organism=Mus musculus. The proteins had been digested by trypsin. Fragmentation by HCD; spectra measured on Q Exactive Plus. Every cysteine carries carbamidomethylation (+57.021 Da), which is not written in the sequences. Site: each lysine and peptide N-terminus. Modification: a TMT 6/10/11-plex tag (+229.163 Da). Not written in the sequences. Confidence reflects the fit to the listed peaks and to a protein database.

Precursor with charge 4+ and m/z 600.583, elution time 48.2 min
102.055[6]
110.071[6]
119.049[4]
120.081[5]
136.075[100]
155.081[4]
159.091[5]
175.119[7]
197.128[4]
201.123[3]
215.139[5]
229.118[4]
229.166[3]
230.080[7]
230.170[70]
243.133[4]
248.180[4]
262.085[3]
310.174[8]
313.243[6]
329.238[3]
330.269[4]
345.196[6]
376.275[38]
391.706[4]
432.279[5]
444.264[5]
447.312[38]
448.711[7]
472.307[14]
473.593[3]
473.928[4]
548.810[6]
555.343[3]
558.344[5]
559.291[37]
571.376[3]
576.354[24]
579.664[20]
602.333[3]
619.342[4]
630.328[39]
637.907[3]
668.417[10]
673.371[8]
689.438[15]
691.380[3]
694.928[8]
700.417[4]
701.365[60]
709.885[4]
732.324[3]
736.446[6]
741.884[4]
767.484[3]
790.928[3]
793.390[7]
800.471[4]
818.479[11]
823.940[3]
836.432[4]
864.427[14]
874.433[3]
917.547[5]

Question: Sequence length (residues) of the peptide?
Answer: 15 residues.

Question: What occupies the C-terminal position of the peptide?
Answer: It is lysine (K).

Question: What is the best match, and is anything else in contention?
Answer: DVDAAYM[Oxidation]NKVELEAK
Match confidence: secure, 99%
Alternatives: nothing close

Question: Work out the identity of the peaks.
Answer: 102.06 -> Imm-E, 136.08 -> Imm-Y, 201.12 -> internal VE-CO, 215.14 -> internal EL-CO, 229.12 -> internal VE, 230.17 -> tag ion, 243.13 -> internal EL, 262.09 -> internal M[Oxidation]N, 345.20 -> b1, 376.28 -> y1, 444.26 -> b2, 447.31 -> y2, 472.31 -> internal NK, 558.34 -> y3-H2O, 559.29 -> b3, 571.38 -> internal NKV, 576.35 -> y3, 602.33 -> a4, 619.34 -> internal M[Oxidation]NK, 630.33 -> b4, 637.91 -> y7^2, 673.37 -> a5, 689.44 -> y4, 694.93 -> y8^2, 700.42 -> internal NKVE, 701.37 -> b5, 741.88 -> b9^2, 800.47 -> y5-H2O, 818.48 -> y5, 836.43 -> a6, 864.43 -> b6, 917.55 -> y6

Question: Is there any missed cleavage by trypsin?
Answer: 1 (after K9).

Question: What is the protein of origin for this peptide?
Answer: Keratin, type II cytoskeletal 5 (KRT5, P13647, Homo sapiens), residues 278 to 292 (not unique: other genes encoding it, 1).

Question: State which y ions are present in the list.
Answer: y1, y2, y3, y4, y5, y6, y7 and y8.